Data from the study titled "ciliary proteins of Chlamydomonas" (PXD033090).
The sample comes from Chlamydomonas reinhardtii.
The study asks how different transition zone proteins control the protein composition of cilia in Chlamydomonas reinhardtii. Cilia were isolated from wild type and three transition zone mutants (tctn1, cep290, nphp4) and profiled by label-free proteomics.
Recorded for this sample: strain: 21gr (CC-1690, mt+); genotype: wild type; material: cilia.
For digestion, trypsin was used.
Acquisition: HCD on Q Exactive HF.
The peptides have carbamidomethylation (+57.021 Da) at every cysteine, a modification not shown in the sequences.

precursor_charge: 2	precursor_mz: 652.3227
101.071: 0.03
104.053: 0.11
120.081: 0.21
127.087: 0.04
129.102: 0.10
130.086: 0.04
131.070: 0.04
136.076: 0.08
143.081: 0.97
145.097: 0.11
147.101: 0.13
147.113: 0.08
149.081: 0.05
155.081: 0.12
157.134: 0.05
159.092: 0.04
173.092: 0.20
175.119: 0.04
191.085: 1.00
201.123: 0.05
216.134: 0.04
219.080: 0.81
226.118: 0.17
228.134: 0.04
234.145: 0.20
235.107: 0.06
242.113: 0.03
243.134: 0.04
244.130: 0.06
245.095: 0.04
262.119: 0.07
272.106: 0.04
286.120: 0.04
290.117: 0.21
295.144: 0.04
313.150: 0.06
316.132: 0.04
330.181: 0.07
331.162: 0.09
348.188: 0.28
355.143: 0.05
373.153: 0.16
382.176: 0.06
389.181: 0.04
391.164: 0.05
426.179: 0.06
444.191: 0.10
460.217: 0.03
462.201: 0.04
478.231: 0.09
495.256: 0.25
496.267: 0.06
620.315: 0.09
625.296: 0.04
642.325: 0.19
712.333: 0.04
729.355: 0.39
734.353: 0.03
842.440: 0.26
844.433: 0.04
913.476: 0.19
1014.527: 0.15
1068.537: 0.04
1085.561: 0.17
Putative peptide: SMATALSFFNSK - 99%
Modified residues: none | Chemical formula: C58H90N14O18S | Share of listed intensity explained: 75% | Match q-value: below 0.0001 | Organism: Chlamydomonas reinhardtii | Neutral mass: 1302.631 Da
Fragment matches:
104.053  M immonium
120.081  F immonium
129.102  y1-H2O+
130.086  y1-NH3+
145.097  internal AT-CO
147.113  y1+
155.081  internal AT-H2O
173.092  internal AT
191.085  a2+
201.123  internal LS
216.134  y2-H2O+
219.080  b2+
226.118  internal ATA-H2O
234.145  y2+
235.107  internal SF
244.130  internal ATA
262.119  a3+
272.106  b3-H2O+
290.117  b3+
295.144  internal FF
330.181  y3-H2O+
331.162  y3-NH3+
348.188  y3+
373.153  b4-H2O+
382.176  internal SFF
391.164  b4+
444.191  b5-H2O+
462.201  b5+
478.231  y4-NH3+
495.256  y4+
625.296  y5-NH3+
642.325  y5+
712.333  y6-NH3+
729.355  y6+
842.440  y7+
913.476  y8+
1014.527  y9+
1068.537  y10-NH3+
1085.561  y10+